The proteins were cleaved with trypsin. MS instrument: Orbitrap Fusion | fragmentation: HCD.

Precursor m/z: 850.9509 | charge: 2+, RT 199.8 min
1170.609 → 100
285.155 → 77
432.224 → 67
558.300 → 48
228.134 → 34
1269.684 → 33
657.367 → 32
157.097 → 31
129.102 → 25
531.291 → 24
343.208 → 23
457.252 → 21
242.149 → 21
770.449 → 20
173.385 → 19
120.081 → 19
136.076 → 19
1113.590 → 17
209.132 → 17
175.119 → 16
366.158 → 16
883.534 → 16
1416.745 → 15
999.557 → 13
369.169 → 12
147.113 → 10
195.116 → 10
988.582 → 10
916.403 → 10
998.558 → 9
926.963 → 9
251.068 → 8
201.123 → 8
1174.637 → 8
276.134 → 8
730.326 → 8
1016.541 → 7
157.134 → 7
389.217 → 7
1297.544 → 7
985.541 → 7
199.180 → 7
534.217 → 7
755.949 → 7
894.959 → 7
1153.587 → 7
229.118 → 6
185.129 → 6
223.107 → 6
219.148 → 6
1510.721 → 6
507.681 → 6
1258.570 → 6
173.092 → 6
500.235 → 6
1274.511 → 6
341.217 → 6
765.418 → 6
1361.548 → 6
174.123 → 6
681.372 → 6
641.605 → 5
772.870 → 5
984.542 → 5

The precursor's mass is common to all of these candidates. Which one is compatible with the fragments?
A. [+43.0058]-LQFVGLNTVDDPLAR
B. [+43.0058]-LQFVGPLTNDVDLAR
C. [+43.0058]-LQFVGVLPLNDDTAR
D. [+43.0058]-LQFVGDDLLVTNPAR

Which one? D, [+43.0058]-LQFVGDDLLVTNPAR. The matched b and y ions number 9 for A, 10 for B, 9 for C and 16 for D.

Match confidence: 0.90
Assigned peaks: 1170.609: y11; 285.155: b2; 432.224: b3; 558.300: y5; 1269.684: y12; 657.367: y6; 157.097: b1; 129.102: a1; 531.291: b4; 343.208: y3; 457.252: y4; 770.449: y7; 120.081: F immonium; 1113.590: y10; 175.119: y1; 883.534: y8; 1416.745: y13; 998.558: y9; 201.123: internal-VT; 276.134: internal-QF; 1153.587: y11-17; 229.118: internal-DL